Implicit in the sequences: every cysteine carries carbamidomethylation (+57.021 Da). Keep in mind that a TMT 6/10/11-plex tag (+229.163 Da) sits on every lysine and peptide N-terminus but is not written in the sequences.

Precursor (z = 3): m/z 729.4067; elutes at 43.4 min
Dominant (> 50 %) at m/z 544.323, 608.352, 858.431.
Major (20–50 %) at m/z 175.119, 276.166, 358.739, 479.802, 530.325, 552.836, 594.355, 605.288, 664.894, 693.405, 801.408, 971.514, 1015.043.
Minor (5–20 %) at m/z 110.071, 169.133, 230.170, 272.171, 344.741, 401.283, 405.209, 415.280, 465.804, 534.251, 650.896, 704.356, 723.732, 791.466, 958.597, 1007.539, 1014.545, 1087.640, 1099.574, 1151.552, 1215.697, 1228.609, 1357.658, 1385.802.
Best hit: KELEEQLGPVAEETR (prob. 99%)
Calculated monoisotopic mass: 2185.1996 Da | Mass error: -0.6 ppm | Explained intensity: 75% | Bonds covered: 13 of 14 | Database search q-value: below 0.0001 | Protein: Apolipoprotein E (Apoe, P08226) | Organism: Mus musculus | Neutral mass: 2185.198 Da
Ions assigned: y1 (175.119); whole tag (230.170); y2 (276.166); b2(2+) (358.739); y3 (405.209); b3(2+) (415.280); b4(2+) (479.802); y4 (534.251); b5(2+) (544.323); y5 (605.288); b6(2+) (608.352); b7(2+) (664.894); b8(2+) (693.405); y6 (704.356); precursor-NH3(3+) (723.732); b10(2+) (791.466); y7 (801.408); y8 (858.431); b4 (958.597); y9 (971.514); b5 (1087.640); y10 (1099.574); b6 (1215.697); y11 (1228.609); y12 (1357.658); b8 (1385.802)

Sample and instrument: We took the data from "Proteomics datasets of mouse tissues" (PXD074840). Sample: Mus musculus. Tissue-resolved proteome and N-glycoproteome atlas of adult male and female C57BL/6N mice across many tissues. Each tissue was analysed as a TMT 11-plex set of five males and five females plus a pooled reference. Conditions of this sample: strain: C57BL/6N; sex: male and female mixed in TMT set. The sample was digested using trypsin. Instrument = Orbitrap Exploris 240; fragmentation = HCD.